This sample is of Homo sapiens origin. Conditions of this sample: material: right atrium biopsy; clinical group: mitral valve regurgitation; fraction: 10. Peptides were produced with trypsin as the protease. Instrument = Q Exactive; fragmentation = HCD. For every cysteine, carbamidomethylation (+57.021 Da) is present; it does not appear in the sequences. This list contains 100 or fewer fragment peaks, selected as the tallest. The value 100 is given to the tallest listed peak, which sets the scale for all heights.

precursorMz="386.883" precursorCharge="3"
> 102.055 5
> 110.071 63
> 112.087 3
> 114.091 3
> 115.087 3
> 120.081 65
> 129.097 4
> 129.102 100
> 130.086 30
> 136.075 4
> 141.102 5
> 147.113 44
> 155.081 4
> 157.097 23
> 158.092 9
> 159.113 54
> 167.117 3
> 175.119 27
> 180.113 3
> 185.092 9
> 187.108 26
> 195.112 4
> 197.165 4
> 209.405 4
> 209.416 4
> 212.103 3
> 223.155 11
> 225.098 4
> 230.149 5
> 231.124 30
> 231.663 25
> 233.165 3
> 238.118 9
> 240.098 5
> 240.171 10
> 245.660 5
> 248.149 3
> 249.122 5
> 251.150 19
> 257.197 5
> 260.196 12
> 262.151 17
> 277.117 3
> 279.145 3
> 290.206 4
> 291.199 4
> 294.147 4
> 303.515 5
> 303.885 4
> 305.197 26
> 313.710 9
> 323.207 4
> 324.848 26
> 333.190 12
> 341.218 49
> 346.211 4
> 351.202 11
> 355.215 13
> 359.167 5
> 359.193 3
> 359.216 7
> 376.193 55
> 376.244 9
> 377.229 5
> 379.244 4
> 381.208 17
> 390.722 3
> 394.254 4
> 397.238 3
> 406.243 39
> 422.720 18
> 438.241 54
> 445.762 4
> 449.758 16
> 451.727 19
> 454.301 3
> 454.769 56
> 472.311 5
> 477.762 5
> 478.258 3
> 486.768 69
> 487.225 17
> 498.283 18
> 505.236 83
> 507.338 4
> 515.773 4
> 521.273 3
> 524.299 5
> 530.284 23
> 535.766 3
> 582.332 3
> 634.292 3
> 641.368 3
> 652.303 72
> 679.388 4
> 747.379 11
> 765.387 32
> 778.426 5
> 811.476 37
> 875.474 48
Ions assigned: y1 175.119 | y2 262.151 | y3 376.193 | y4 505.236 | y5 652.303 | y6 765.387 | y7^2 451.727 | y8^2 515.773 | b2 257.197 | b2^2 129.102 | b3 394.254 | b4 507.338 | y1-NH3 158.092 | y3-NH3 359.167 | y4-H2O 487.225 | y5-H2O 634.292 | y6-H2O 747.379 | b2-NH3 240.171 | b3-H2O 376.244 | b3-NH3 377.229 | b4-NH3^2 245.660 | precursor-NH3^3 381.208 | internal KHL 379.244 | E immonium 102.055 | H immonium 110.071 | R-NH3 immonium 112.087 | F immonium 120.081
Sequence: KKHLFENSR
Posterior probability: 0.99
Theoretical neutral mass: 1157.6305 Da; Bonds covered: 8 of 8; Source protein: Outer mitochondrial transmembrane helix translocase (ATAD1, Q8NBU5); Position in protein: 113-121; Neutral mass: 1157.627 Da; Residues whose order the peaks leave open: none